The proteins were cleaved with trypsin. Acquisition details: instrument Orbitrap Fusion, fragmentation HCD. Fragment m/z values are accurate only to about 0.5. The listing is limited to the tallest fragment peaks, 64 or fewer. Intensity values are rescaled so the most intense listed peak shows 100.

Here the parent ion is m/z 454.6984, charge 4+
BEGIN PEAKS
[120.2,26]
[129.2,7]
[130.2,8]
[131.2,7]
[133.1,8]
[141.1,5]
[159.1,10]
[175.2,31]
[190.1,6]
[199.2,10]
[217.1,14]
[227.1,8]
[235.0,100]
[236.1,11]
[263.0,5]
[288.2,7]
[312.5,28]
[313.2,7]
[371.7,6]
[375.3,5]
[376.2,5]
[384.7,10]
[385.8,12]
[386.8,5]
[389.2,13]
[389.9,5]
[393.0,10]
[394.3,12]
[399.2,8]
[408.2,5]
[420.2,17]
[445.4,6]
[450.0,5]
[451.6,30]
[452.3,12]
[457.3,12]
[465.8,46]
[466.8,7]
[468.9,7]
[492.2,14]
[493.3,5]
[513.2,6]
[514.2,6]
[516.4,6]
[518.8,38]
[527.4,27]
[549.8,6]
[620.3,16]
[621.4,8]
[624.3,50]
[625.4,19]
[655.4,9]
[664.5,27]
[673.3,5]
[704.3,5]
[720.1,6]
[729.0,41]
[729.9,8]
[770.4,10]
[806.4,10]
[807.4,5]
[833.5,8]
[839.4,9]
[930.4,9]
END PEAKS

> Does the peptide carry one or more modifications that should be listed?
Yes. On the peptide: carbamidomethylation on C9.

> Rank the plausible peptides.
DFPEEREEC[Carbamidomethyl]PAGSHR, very high

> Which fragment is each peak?
immonium F 120.2
y1 175.2
a2 235.0
b2 263.0
y7++ 393.0
y3 399.2
b7++ 452.3
y8++ 457.3
y13+++ 518.8
y5 527.4
y6 624.3
y6 iso1 625.4
y11-H2O++ 655.4
y11++ 664.5
y12++ 729.0

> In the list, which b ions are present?
b2 and b7.